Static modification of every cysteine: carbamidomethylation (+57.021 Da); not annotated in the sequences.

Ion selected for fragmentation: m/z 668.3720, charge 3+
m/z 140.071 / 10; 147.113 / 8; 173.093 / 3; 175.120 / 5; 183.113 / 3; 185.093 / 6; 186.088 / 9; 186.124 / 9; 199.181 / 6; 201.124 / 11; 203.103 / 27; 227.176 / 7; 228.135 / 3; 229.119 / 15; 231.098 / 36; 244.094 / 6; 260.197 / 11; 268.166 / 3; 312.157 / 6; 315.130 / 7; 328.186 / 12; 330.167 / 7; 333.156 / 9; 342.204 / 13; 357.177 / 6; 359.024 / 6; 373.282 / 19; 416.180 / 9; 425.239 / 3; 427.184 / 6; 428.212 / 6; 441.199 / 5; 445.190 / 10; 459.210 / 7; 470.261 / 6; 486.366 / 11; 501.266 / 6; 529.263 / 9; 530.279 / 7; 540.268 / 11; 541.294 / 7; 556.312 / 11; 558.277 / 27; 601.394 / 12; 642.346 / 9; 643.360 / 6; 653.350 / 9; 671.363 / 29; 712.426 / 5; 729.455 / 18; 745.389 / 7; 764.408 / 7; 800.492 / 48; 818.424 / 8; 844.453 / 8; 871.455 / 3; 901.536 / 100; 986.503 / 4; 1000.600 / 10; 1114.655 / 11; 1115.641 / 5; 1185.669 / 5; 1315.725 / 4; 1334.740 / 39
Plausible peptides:
- TEVDLIFANVTAQDILLK, probability 99%
Precursor mass error: -2.2 ppm
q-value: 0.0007
Protein match: NADH-cytochrome b5 reductase (SMACR_08879, A0A8S9A0G8)
Protein positions: 205-222
Protein's organism: Sordaria macrospora
Precursor neutral mass: 2002.094 Da
Stretches of unproven order: T1-E2
Labelled peaks:
m/z 140.071 / 10 <n/a>; 147.113 / 8 <y1>; 173.093 / 3 <TA internal>; 175.120 / 5 <n/a>; 183.113 / 3 <VT-H2O internal>; 185.093 / 6 <n/a>; 186.088 / 9 <AN internal>; 186.124 / 9 <n/a>; 199.181 / 6 <LI-CO internal>; 201.124 / 11 <VT internal>; 203.103 / 27 <a2>; 227.176 / 7 <LI internal>; 228.135 / 3 <n/a>; 229.119 / 15 <EV internal>; 231.098 / 36 <b2>; 244.094 / 6 <QD internal>; 260.197 / 11 <y2>; 268.166 / 3 <n/a>; 312.157 / 6 <b3-H2O>; 315.130 / 7 <AQD internal>; 328.186 / 12 <VDL internal>; 330.167 / 7 <b3>; 333.156 / 9 <FAN internal>; 342.204 / 13 <DLI internal>; 357.177 / 6 <QDI internal>; 359.024 / 6 <n/a>; 373.282 / 19 <y3>; 416.180 / 9 <TAQD internal>; 425.239 / 3 <n/a>; 427.184 / 6 <b4-H2O>; 428.212 / 6 <AQDI internal>; 441.199 / 5 <n/a>; 445.190 / 10 <b4>; 459.210 / 7 <n/a>; 470.261 / 6 <QDIL internal>; 486.366 / 11 <y4>; 501.266 / 6 <n/a>; 529.263 / 9 <n/a>; 530.279 / 7 <a5>; 540.268 / 11 <b5-H2O>; 541.294 / 7 <n/a>; 556.312 / 11 <n/a>; 558.277 / 27 <b5>; 601.394 / 12 <y5>; 642.346 / 9 <n/a>; 643.360 / 6 <n/a>; 653.350 / 9 <b6-H2O>; 671.363 / 29 <b6>; 712.426 / 5 <y6-NH3>; 729.455 / 18 <y6>; 745.389 / 7 <n/a>; 764.408 / 7 <n/a>; 800.492 / 48 <y7>; 818.424 / 8 <b7>; 844.453 / 8 <n/a>; 871.455 / 3 <b8-H2O>; 901.536 / 100 <y8>; 986.503 / 4 <n/a>; 1000.600 / 10 <y9>; 1114.655 / 11 <y10>; 1115.641 / 5 <n/a>; 1185.669 / 5 <y11>; 1315.725 / 4 <y12-NH3>; 1334.740 / 39 <n/a>

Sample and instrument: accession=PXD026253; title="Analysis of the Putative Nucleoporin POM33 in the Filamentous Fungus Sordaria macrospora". The biological source of the sample is Sordaria macrospora. The sample: material: mycelium; medium: biomalt maize medium (BMM), liquid; time: 3 days growth; extract: anti-TagRFP-T pulldown, in-gel tryptic digest. Proteolysis: trypsin. MS used: Q Exactive HF. Where isotope peaks gave a fragment's charge, it was converted to its singly charged m/z.